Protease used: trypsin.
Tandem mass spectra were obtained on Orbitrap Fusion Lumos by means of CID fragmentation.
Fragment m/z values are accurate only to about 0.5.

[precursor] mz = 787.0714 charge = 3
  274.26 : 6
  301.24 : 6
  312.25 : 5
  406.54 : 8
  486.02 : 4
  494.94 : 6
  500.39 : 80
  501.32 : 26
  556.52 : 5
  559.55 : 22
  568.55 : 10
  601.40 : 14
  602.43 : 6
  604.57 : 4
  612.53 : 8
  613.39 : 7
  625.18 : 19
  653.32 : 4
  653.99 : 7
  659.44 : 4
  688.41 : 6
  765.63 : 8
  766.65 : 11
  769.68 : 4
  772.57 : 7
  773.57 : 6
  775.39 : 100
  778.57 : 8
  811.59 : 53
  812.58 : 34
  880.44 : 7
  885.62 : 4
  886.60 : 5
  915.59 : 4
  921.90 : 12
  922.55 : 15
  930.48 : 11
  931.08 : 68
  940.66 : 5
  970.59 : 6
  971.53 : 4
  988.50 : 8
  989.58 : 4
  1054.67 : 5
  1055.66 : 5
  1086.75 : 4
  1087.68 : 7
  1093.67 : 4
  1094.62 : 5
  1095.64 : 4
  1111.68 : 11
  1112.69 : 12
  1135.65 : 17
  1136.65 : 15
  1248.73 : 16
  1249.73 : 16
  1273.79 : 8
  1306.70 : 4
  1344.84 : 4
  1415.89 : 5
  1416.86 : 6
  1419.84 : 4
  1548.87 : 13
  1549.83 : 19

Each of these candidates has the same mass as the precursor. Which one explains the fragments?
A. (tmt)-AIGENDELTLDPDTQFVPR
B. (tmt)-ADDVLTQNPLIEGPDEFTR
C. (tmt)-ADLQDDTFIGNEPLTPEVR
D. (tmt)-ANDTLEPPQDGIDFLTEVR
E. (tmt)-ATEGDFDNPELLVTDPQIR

Candidate C, (tmt)-ADLQDDTFIGNEPLTPEVR. Matching b and y ions: 3 for A, 3 for B, 18 for C, 4 for D and 3 for E.

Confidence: almost certain, 99%
Identified fragments: 274.26 = y2, 406.54 = y7^2, 500.39 = y4, 501.32 = y4 M+1, 556.52 = y10^2, 568.55 = b8^2, 601.40 = y5, 602.43 = y5 M+1, 625.18 = b9^2, 653.32 = b10^2, 772.57 = b5, 811.59 = y7, 812.58 = y7 M+1, 922.55 = y8-H2O, 930.48 = b15^2, 940.66 = y8, 988.50 = b7, 989.58 = b7 M+1, 1054.67 = y9, 1094.62 = y10-NH3, 1095.64 = y10-NH3 M+1, 1111.68 = y10, 1135.65 = b8, 1136.65 = b8 M+1, 1248.73 = b9, 1419.84 = b11, 1548.87 = b12